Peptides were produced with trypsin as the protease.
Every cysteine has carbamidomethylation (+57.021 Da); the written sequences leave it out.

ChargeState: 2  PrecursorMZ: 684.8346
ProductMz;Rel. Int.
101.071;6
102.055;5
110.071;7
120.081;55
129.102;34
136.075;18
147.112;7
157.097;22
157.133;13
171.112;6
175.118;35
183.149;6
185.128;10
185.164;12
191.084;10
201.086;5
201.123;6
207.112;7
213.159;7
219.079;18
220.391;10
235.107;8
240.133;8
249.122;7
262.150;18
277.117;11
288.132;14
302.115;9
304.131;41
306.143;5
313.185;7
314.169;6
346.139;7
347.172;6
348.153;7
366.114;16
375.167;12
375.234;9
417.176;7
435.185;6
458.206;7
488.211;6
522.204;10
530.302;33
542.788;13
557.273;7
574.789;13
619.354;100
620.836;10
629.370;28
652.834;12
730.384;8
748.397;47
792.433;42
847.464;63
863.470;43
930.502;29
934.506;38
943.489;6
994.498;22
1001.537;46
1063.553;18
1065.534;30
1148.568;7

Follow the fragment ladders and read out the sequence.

The precursor ion (m/z 684.8346, charge 2+) has a neutral mass of 1367.655 Da.

The y-ion series, read from the C-terminus, with a start of 19.018 (water plus a proton):
y1 175.118: +156.100 = R
y2 262.150: +87.032 = S
y3 375.234: +113.084 = L/I
y5 619.354: +244.120 = perhaps F + P, or L/I + M (order unknown)
y6 748.397: +129.043 = E
y7 847.464: +99.067 = V
y8 994.498: +147.034 = M(+15.99)
y9 1065.534: +71.036 = A
Gap from the last y ion to MH+: 303.13 = perhaps M(+15.99) + R (order unknown)

b fragments, read from the N-terminus, starting with one proton (1.007):
b 157.097: +156.090 = perhaps R, or G + V (order unknown)
b 304.131: +147.034 = M(+15.99)
b 375.167: +71.036 = A
b 522.204: +147.037 = M(+15.99)

These singly charged ions give only part of the sequence: <gap 156.090>M(ox)AM(ox)VE<gap 244.120>LSR. L = Leu or Ile.

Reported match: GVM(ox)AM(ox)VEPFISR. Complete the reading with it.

156.090: GV, 156.090 by calculation
244.120: PF, 244.121 by calculation
The whole peptide comes to 1367.658 Da, against 1367.655 measured.

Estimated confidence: 99%
Peak assignments: E immonium = 102.055 | F immonium = 120.081 | a2+ = 129.102 | b2+ = 157.097 | y1+ = 175.118 | int M(ox)A-CO = 191.084 | int IS = 201.123 | int M(ox)A = 219.079 | b3-CH4SO+ = 240.133 | y2+ = 262.150 | b3+ = 304.131 | a4+ = 347.172 | int M(ox)AM(ox) = 366.114 | b4+ = 375.167 | y3+ = 375.234 | b5-CH4SO+ = 458.206 | b5+ = 522.204 | b6-CH4SO+ = 557.273 | y5+ = 619.354 | precursor-CH4SO++ = 652.834 | y6-H2O+ = 730.384 | y6+ = 748.397 | y7+ = 847.464 | y8-CH4SO+ = 930.502 | y8+ = 994.498 | y9-CH4SO+ = 1001.537 | y9+ = 1065.534 | y10-CH4SO+ = 1148.568